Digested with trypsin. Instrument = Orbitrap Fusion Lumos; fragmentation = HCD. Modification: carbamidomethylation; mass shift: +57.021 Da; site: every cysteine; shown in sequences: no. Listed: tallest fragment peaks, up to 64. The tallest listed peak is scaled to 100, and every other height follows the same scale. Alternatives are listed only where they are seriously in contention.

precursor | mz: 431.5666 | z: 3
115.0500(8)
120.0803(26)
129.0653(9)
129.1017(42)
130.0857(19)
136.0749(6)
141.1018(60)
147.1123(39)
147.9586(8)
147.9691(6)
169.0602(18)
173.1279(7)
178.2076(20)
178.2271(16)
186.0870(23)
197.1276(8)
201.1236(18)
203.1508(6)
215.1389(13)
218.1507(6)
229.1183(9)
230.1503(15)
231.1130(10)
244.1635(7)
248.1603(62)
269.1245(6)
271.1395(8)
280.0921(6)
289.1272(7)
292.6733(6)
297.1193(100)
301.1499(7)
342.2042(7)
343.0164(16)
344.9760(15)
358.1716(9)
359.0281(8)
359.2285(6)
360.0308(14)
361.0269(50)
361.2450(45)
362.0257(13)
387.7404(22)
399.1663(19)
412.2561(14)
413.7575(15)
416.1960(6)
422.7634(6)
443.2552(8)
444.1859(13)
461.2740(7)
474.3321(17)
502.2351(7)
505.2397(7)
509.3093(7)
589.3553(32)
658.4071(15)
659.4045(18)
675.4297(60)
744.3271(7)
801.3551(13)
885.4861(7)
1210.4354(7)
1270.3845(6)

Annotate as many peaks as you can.
- y1, 147.1123
- y2, 248.1603
- y3, 361.2450
- y4, 474.3321
- y5, 589.3553
- y1-18, 129.1017
- y1-17, 130.0857
- y2-18, 230.1503
- b2-18, 169.0602
- b3-18, 297.1193
- b4-18, 444.1859
- b6-18, 801.3551
- int DII, 342.2042
- int FK(gg)D, 505.2397
- imm. F, 120.0803

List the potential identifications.
  EGQFK(gg)DIITK (firm, 99%)

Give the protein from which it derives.
Clathrin heavy chain 2 (CLTCL1, P53675), residues 1388 to 1397; number of other genes with the same peptide: 1.

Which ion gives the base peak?
The identity of the m/z 297.1193 peak is b3-18: the first 3 residues (EGQ), charge 1+ after loss of water.